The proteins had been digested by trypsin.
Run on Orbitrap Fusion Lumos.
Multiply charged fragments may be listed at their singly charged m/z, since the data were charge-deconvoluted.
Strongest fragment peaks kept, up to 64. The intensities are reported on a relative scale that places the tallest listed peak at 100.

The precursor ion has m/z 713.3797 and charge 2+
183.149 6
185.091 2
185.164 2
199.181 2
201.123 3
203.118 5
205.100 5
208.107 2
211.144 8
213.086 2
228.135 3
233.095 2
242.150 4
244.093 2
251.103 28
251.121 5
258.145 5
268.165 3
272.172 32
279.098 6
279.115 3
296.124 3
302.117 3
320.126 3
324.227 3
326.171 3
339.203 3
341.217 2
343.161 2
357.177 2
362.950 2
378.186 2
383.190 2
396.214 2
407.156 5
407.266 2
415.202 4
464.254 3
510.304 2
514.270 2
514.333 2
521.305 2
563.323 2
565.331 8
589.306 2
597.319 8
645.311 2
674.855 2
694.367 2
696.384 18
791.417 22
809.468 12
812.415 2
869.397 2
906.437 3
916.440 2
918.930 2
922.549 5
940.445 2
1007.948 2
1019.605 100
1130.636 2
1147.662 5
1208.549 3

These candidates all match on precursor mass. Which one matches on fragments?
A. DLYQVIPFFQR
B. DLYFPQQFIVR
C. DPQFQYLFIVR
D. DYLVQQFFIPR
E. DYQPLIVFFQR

E.

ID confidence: almost certain, 99%
What each peak is:
- y4, 597.319
- y5, 696.384
- y6, 809.468
- y7, 922.549
- y8, 1019.605
- y8++, 510.304
- y9, 1147.662
- b2, 279.098
- b3, 407.156
- y9-NH3, 1130.636
- b7-NH3, 812.415
- a2, 251.103
- internal PL-CO, 183.149
- internal PL, 211.144
- internal PLI, 324.227
- internal QPL, 339.203